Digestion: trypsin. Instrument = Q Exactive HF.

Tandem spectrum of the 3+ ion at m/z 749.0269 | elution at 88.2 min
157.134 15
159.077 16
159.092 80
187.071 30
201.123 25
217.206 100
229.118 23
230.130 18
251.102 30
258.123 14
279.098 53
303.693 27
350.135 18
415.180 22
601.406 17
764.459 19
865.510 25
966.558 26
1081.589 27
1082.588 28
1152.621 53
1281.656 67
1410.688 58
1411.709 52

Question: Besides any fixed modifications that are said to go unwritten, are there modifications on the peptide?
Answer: No modifications to list.

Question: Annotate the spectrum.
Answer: imm. W at 159.092, y(12) at 1281.656, y(13) at 1410.688, y(11) at 1152.621, int DY at 279.098, int DY-CO at 251.102, b(2) at 187.071, y(10) isotope at 1082.588, y(10) at 1081.589, y(9) at 966.558, int DI-CO at 201.123, y(8) at 865.510, int DI at 229.118, b(4) at 415.180, y(7) at 764.459, int DYA at 350.135, int AW-CO at 230.130, y(6) at 601.406, a(2) at 159.077, int AW at 258.123

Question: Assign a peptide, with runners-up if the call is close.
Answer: ADIDYAWEEADTTYGKLGVK
How sure: high

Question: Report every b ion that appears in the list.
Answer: b2 and b4.

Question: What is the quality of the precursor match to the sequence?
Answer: Theory gives m/z 749.0268; the error is then +0.1 ppm.

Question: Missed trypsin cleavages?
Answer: 1 missed, following K16.

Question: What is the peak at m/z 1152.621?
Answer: m/z 1152.621 represents y(11), namely the last 11 residues (ADTTYGKLGVK), charge 1+.